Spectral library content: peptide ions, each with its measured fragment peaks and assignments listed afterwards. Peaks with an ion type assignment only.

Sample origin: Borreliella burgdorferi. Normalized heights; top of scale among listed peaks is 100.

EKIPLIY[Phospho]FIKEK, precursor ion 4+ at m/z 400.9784
[102.055, 12%][a1] [120.081, 3%][imm. F] [129.102, 100%][y1-H2O] [130.086, 9%][y1-NH3] [136.076, 6%][imm. Y]
[147.113, 10%][y1] [194.116, 2%][y3-NH3²⁺] [240.135, 27%][b2-H2O] [241.118, 3%][b2-NH3] [258.145, 16%][b2]
[259.171, 3%][y4²⁺] [276.156, 11%][y2] [353.219, 11%][b3-H2O] [371.229, 4%][b3] [386.240, 4%][y3-H2O]
[387.224, 3%][y3-NH3] [396.476, 15%][p-H2O⁴⁺] [396.727, 19%][p-H2O⁴⁺ 13C] [404.251, 16%][y3] [517.335, 4%][y4]
[599.320, 2%][b9²⁺]
Estimated confidence: very high

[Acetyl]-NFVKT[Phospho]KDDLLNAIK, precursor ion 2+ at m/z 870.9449
[120.082, 100%][imm. F] [129.104, 98%][y1-H2O] [130.088, 40%][y1-NH3] [147.114, 83%][y1] [157.062, 23%][b1]
[260.200, 60%][y2] [428.254, 17%][y4-NH3] [445.281, 97%][y4] [558.368, 58%][y5] [671.449, 44%][y6]
Estimated confidence: high